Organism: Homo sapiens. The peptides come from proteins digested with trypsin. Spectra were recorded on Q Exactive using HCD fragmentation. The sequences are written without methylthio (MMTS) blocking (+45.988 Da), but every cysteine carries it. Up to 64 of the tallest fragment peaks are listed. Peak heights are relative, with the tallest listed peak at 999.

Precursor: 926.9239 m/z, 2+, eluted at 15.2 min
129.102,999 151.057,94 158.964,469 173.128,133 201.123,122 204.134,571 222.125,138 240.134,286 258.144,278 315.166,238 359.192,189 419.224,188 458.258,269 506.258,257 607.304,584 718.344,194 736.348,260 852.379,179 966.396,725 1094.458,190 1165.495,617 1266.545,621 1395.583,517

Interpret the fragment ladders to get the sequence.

The neutral mass of the precursor (m/z 926.9239, 2+) is 1851.833 Da.

From the C-terminus, the y series, with water plus one proton (19.018) as its origin:
y2 204.134: +185.116 = possibly G + K
y4 419.224: +215.090 = possibly N + T, or Q + S
y5 506.258: +87.034 = S
y6 607.304: +101.046 = T
y7 736.348: +129.044 = E
y9 966.396: +230.048 = a mass that would fit D + D
y10 1094.458: +128.062 = Q
y11 1165.495: +71.037 = A
y12 1266.545: +101.050 = T
y13 1395.583: +129.038 = E
The whole peptide (MH+) lies 457.26 above the last y ion, matching an unread stretch

Take a proton (1.007) as the start and read the b series from the N-terminus:
b2 258.144: +257.137 = possibly E + K, or R + T
b3 359.192: +101.048 = T
b4 458.258: +99.066 = V

Combined: [257.137 Da]TVETAQ[230.048 Da]ETS[215.090 Da][185.116 Da]. These steps give only the mass of each gap.

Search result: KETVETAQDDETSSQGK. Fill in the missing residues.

Gap 257.137 -> KE (257.138)
Gap 230.048 -> DD (230.054)
Gap 215.090 -> SQ (215.091)
Gap 185.116 -> GK (185.116)
Its calculated mass is 1851.833 Da, and the precursor gives 1851.833.

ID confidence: 99%
Peak annotations: 129.102 y1-H2O, 173.128 internal TV-CO, 201.123 internal TV, 204.134 y2, 240.134 b2-H2O, 258.144 b2, 315.166 y3-NH3, 359.192 b3, 419.224 y4, 458.258 b4, 506.258 y5, 607.304 y6, 718.344 y7-H2O, 736.348 y7, 966.396 y9, 1094.458 y10, 1165.495 y11, 1266.545 y12, 1395.583 y13